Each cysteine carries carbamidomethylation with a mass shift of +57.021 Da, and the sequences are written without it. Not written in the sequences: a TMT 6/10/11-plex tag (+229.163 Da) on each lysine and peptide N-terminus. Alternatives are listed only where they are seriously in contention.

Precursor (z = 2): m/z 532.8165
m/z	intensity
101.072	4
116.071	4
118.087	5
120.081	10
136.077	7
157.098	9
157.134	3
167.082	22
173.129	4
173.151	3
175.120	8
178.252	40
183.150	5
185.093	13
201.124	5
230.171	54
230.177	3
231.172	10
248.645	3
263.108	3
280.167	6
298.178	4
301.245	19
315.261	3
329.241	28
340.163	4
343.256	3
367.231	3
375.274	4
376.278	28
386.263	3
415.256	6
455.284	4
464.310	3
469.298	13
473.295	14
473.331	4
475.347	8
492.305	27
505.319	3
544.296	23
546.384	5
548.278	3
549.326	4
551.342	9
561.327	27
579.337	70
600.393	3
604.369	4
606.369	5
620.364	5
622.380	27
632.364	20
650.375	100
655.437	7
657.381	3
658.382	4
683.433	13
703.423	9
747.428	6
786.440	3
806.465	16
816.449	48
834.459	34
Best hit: VYSAPSLV
Conf.: confident
PTMs: only the fixed ones; Formula: C47[13C]4H82N9[15N]O14; Intensity explained: 68%; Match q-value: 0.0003; Source protein: Ferritin (Dhaf_2260, B8FST0); Species: Desulfitobacterium hafniense; Precursor neutral mass: 1063.618 Da; Specificity: one end was not made by the enzyme; Order not fixed by the main ion series: none
Fragment annotation: 118.087 = y1; 231.172 = y2; 415.256 = y4; 329.241 = b1; 492.305 = b2; 579.337 = b3; 650.375 = b4; 747.428 = b5; 834.459 = b6; 561.327 = b3-H2O; 632.364 = b4-H2O; 816.449 = b6-H2O; 301.245 = a1; 464.310 = a2; 551.342 = a3; 622.380 = a4; 806.465 = a6; 157.098 = int. PS-CO; 167.082 = int. PS-H2O; 173.129 = int. SL-CO; 185.093 = int. PS; 201.124 = int. SL; 280.167 = int. PSL-H2O; 298.178 = int. PSL; 136.077 = Y immonium; 230.171 = cleaved tag

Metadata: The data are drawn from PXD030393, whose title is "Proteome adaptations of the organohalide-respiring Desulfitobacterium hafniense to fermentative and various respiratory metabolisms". Sample from Desulfitobacterium hafniense DCB-2. Conditions of this sample: strain: DCB-2; material: cells; extract: OFF-Gel peptide fraction; fraction: 07. Proteolysis: trypsin. Data were collected with HCD fragmentation on Orbitrap Fusion Lumos.